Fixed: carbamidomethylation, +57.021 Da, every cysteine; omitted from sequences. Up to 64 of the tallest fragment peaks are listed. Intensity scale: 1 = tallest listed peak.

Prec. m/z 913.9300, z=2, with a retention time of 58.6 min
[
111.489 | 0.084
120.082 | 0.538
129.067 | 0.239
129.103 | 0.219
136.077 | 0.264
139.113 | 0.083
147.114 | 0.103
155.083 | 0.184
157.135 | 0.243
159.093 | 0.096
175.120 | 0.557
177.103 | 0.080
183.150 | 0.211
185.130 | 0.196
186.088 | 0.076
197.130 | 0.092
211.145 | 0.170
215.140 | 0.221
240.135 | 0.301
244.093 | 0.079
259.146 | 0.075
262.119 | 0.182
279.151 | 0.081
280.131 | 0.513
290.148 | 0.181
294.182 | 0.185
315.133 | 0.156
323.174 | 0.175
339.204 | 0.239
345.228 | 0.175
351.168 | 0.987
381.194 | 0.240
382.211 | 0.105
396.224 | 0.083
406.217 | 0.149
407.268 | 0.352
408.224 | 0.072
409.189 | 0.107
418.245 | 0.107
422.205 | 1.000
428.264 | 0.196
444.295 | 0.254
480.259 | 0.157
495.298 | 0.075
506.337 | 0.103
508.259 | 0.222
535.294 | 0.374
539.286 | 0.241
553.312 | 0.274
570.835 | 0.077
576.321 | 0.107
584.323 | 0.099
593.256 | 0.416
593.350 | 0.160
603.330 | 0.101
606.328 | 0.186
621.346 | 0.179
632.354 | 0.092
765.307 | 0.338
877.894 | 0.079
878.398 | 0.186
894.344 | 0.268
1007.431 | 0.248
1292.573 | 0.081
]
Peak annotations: 175.120 y1 +R, 290.148 y2 +D, 593.256 y5 +SSE, 765.307 y7 +GD, 894.344 y8 +E, 1007.431 y9 +L, 1292.573 y12 +ADV, 280.131 b3 +[Gln->pyro-Glu]-QAP, 351.168 b4 +A, 422.205 b5 +A, 535.294 b6 +L, 606.328 b7 +A, 262.119 b3-18, 155.083 a2, 323.174 a4, 157.135 internal-AL-28, 185.130 internal-AL, 240.135 internal-APA, 539.286 internal-PAALAD
Sequences that fit:
1. [Gln->pyro-Glu]-QAPAALADVLEGDSSEDR | 0.99
Modified residues: cyclisation to pyroglutamate on the N-terminus; Monoisotopic mass: 1825.8330 Da; Mass error: +6.8 ppm; Share of listed intensity explained: 49%; Bonds covered: 11 of 17; Protein match: Brevican core protein (BCAN, Q96GW7); Protein positions: 16-33; Organism: Homo sapiens; Neutral mass: 1825.845 Da

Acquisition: Biological source: Homo sapiens. Fragmentation used: HCD.